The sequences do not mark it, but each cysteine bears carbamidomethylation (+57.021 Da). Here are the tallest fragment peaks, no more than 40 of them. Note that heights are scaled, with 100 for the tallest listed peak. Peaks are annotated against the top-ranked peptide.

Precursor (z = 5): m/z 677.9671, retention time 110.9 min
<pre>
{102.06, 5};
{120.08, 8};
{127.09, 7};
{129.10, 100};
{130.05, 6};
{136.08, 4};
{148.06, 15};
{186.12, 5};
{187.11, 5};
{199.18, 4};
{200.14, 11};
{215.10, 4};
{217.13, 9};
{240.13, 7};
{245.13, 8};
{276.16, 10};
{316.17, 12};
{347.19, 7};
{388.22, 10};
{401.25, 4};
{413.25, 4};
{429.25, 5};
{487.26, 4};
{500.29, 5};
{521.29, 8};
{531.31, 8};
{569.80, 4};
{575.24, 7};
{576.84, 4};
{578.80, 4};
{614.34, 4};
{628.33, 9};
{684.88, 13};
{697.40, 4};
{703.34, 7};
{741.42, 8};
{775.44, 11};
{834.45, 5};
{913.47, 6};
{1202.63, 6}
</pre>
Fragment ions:
m/z 148.06: y1+
m/z 276.16: y2+
m/z 347.19: y3+
m/z 531.31: y5+
m/z 775.44: y7+
m/z 388.22: y7++
m/z 575.24: b5+
m/z 703.34: b6+
m/z 913.47: b8+
m/z 521.29: b9++
m/z 578.80: b10++
m/z 684.88: b12++
m/z 741.42: b13++
m/z 834.45: b15++
m/z 130.05: y1-H2O+
m/z 569.80: b10-H2O++
m/z 316.17: PFA internal
m/z 429.25: PFAI internal
m/z 487.26: SRDK internal
m/z 500.29: PFAIA internal
m/z 102.06: immonium E
m/z 120.08: immonium F
Putative IDs: {"TDSRDKPLKDVIIADCGKIEVEKPFAIAKE": "good"}
Calculated mass: 3384.7963 Da
Intensity explained: 46%
Bonds covered: 13 of 29
From protein: Peptidyl-prolyl cis-trans isomerase B (PPIB, P23284)
Location: 187-216
Species: Homo sapiens
Observed mass: 3384.799 Da
Stretches of unproven order: T1-D5, P7-L8, V11-I12, A14-D15, C16-K23, P24-F25, A26-I27

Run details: The sample under study is from Homo sapiens. Sample details: material: peripheral blood mononuclear cells; treatment: inflammatory stimulation plus dexamethasone; extract: nuclear proteins; method: Q Exactive LC-MS/MS. Which fragmentation method? HCD.